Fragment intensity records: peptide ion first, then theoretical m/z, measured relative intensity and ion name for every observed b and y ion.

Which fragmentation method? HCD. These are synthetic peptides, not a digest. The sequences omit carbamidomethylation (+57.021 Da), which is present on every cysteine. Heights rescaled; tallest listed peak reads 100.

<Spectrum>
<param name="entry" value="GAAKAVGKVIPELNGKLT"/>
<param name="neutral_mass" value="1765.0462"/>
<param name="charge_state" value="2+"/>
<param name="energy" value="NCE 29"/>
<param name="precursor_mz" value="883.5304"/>
<peak_mz>895.57 767.46 871.49 498.30 399.24 782.49 1268.76 1367.83 1121.67 1438.86 1234.75 703.41 683.42 1348.79 328.20 984.57 1405.82 1083.64 418.27 1211.74 674.90 361.24 555.32 200.10</peak_mz>
<relInt>100 65 64 51 46 36 29 16 16 15 15 13 12 12 11 10 10 10 9 9 9 9 8 5</relInt>
<label>"b10" "b16++" "y8" "b6" "b5" "b9" "y12" "y13" "b12" "y14" "b13" "b15++" "b8" "b14" "b4" "y9" "b15" "y10" "y4" "y11" "b14++" "y3" "b7" "b3"</label>
</Spectrum>

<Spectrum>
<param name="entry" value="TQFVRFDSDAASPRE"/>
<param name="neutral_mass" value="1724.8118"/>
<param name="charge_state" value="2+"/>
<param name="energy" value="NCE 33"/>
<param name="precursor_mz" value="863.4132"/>
<peak_mz>630.32 1096.51 832.38 894.45 230.11 377.18 1325.61 1094.47 401.21 789.89 947.41 1238.58 632.35 488.25 1167.54 559.28 548.76 748.86 745.35 476.25 812.89 625.79 675.33 981.48 584.28 779.42 148.06</peak_mz>
<relInt>100 66 45 45 41 21 20 20 18 17 12 11 9 8 7 5 5 4 4 4 3 3 2 2 2 2 1</relInt>
<label>"y6" "b9" "y8" "b7" "b2" "b3" "b12" "y10" "y3" "b14++" "y9" "b11" "b5" "y4" "b10" "y5" "b9++" "y13++" "y7" "b4" "y14++" "y11++" "y12++" "b8" "b10++" "b6" "y1"</label>
</Spectrum>

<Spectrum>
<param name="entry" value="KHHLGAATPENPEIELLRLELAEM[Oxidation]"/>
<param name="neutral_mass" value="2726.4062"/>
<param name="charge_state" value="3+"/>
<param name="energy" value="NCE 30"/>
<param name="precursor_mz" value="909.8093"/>
<peak_mz>166.05 877.44 295.10 816.45 578.80 691.84 1125.11 1217.17 1232.66 869.45 1181.65 1156.59 366.13 1281.69 748.39 479.22 1345.74 1004.04 715.40 812.91 1103.61 403.22 516.30</peak_mz>
<relInt>100 45 24 22 21 19 19 16 16 15 15 14 13 12 12 10 10 9 9 8 8 8 7</relInt>
<label>"y1" "y7" "y2" "b8" "b11++" "b13++" "b20++" "b22++" "y10" "b16++" "b21++" "b11" "y3" "b23++" "b14++" "y4" "y11" "b18++" "b7" "b15++" "y9" "b3" "b4"</label>
</Spectrum>

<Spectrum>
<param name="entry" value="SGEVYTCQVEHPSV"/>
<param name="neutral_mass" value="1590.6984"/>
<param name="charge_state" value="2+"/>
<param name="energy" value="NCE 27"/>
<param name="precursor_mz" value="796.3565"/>
<peak_mz>274.10 1219.54 1056.48 373.17 955.43 302.17 667.34 439.23 568.27 145.06 536.24 795.40 1318.61 610.27 637.28 1290.54 659.81 1024.44 925.37 528.74 478.22 1153.48</peak_mz>
<relInt>100 84 73 41 32 21 17 15 15 14 13 12 9 9 9 6 5 4 3 3 3 3</relInt>
<label>"b3" "y10" "y9" "b4" "y8" "y3" "y6" "y4" "y5" "b2" "b5" "y7" "y11" "y10++" "b6" "b11" "y11++" "b9" "b8" "y9++" "y8++" "b10"</label>
</Spectrum>

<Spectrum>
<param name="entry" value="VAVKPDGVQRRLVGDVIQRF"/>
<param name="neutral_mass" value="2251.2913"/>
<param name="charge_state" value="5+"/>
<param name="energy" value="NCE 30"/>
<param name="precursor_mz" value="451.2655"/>
<peak_mz>619.01 530.97 450.25 548.32 661.71 586.66 166.09 564.00 171.11 563.33 322.19 694.74 795.96 718.41 610.36 879.49 270.18 821.98 282.17 447.76 305.68</peak_mz>
<relInt>100 66 42 30 27 15 14 12 11 9 5 2 2 2 1 1 1 1 1 1 1</relInt>
<label>"y16+++" "b15+++" "y3" "y14+++" "y17+++" "y15+++" "y1" "b16+++" "b2" "y4" "y2" "y18+++" "b15++" "y19+++" "b6" "y15++" "b3" "y14++" "y4++" "b9++" "b6++"</label>
</Spectrum>

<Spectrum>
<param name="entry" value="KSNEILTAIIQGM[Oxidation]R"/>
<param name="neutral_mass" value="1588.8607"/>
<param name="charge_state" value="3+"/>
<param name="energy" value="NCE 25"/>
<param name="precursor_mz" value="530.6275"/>
<peak_mz>507.23 620.32 857.47 379.18 970.56 310.66 733.40 485.78 429.24 685.39 572.30 367.20 786.44 393.72 254.12 542.32 804.44 905.49 402.72 1083.64 453.25 175.12 459.22 286.66 322.15 343.20 606.35 509.79 634.86 1018.57</peak_mz>
<relInt>100 85 72 59 44 36 25 25 21 15 15 14 12 11 9 9 9 6 5 5 5 4 4 3 3 3 2 2 1 1</relInt>
<label>"y4" "y5" "b8" "y3" "b9" "y5++" "y6" "b9++" "b8++" "b6" "b5" "y6++" "b7" "b7++" "y4++" "b10++" "y7" "y8" "y7++" "b10" "y8++" "y1" "b4" "b5++" "y2" "b6++" "b11++" "y9++" "b12++" "y9"</label>
</Spectrum>